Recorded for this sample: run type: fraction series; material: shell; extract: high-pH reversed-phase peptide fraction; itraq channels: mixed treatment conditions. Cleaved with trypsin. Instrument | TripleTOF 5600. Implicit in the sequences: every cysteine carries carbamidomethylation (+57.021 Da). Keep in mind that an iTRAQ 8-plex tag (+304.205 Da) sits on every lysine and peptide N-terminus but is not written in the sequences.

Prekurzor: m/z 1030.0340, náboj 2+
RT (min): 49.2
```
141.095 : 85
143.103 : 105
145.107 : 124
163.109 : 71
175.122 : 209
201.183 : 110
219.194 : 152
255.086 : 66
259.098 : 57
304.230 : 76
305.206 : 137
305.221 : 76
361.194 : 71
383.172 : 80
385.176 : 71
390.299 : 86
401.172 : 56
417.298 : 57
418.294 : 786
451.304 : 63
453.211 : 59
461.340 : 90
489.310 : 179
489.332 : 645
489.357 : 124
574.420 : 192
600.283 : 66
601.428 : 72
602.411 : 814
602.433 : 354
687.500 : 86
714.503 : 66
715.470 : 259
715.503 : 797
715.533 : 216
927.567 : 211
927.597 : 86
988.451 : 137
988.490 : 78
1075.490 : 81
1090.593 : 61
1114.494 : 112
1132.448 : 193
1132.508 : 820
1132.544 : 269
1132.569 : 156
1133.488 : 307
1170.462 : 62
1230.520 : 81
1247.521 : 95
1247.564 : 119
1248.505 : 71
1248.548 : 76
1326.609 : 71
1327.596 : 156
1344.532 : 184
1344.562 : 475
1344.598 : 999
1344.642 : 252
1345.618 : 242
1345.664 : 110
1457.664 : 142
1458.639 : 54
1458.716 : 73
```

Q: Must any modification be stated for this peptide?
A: Yes. To be listed: deamidation on N6.

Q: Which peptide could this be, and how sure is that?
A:
1. LALLPN(+0.98)GSPSGFFYDR - secure, 99%

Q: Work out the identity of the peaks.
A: 175.122: y1, 390.299: a1, 418.294: b1, 453.211: y3, 461.340: a2, 489.332: b2, 574.420: a3, 600.283: y4, 602.411: b3, 687.500: a4, 715.503: b4, 927.567: b6, 988.451: y8, 1075.490: y9, 1114.494: y10-18, 1132.508: y10, 1230.520: y11-17, 1247.521: y11, 1248.505: y11 13C, 1326.609: y12-18, 1327.596: y12-17, 1344.598: y12, 1345.618: y12 13C, 1457.664: y13